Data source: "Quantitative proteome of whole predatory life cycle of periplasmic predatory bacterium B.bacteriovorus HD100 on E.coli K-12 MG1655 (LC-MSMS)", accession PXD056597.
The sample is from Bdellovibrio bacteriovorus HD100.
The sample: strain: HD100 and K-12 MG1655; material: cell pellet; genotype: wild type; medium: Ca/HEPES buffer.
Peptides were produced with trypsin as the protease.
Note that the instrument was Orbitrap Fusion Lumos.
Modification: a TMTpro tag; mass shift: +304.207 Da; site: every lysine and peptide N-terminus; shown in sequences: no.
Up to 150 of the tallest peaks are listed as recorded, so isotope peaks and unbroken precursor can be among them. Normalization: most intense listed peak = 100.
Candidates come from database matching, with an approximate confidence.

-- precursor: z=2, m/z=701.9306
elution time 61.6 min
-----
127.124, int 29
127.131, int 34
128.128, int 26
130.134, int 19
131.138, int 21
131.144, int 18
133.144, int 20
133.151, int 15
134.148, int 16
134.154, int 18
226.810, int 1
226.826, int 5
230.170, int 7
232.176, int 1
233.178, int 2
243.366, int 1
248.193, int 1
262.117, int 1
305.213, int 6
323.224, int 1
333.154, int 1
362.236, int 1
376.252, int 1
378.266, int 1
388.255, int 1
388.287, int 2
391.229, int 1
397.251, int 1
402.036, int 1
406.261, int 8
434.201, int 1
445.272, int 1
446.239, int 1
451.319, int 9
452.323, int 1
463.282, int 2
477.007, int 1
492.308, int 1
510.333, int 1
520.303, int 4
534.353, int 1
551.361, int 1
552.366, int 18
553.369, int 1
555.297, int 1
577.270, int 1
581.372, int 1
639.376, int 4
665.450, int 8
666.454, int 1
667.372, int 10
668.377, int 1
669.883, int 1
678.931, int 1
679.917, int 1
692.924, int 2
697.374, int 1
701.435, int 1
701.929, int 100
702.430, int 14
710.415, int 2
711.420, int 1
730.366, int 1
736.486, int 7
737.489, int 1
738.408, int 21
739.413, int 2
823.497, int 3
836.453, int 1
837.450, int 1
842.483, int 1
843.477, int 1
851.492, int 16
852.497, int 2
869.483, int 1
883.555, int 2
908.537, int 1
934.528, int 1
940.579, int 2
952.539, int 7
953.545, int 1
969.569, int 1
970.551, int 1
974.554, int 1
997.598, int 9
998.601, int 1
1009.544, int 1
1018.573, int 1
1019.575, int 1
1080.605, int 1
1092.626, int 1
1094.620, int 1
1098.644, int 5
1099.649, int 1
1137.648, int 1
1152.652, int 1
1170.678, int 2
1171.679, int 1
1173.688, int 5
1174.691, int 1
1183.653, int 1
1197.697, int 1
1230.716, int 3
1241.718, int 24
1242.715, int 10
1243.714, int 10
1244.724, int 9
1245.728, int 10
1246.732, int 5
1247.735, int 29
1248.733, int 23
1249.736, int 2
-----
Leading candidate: TGGFAITK, probability 99%
Calculated monoisotopic mass: 1401.8477 Da; Explained intensity: 73%; Organism: Bdellovibrio bacteriovorus; Neutral mass: 1401.847 Da
Ions assigned: 127.124 tag reporter, 127.131 tag reporter, 128.128 tag reporter, 130.134 tag reporter, 131.138 tag reporter, 131.144 tag reporter, 133.144 tag reporter, 133.151 tag reporter, 134.148 tag reporter, 134.154 tag reporter, 262.117 internal-GGF, 305.213 whole tag, 333.154 internal-GGFA, 378.266 a1, 406.261 b1, 445.272 b2-H2O, 451.319 y1, 452.323 y1+i, 463.282 b2, 492.308 a3, 520.303 b3, 534.353 y2-H2O, 552.366 y2, 553.369 y2+i, 639.376 a4, 665.450 y3, 666.454 y3+i, 667.372 b4, 668.377 b4+i, 692.924 parent-H2O(2+), 701.929 parent(2+), 702.430 parent(2+)+i, 710.415 a5, 711.420 a5+i, 736.486 y4, 737.489 y4+i, 738.408 b5, 739.413 b5+i, 823.497 a6, 851.492 b6, 852.497 b6+i, 883.555 y5, 934.528 b7-H2O, 940.579 y6, 952.539 b7, 953.545 b7+i, 997.598 y7, 998.601 y7+i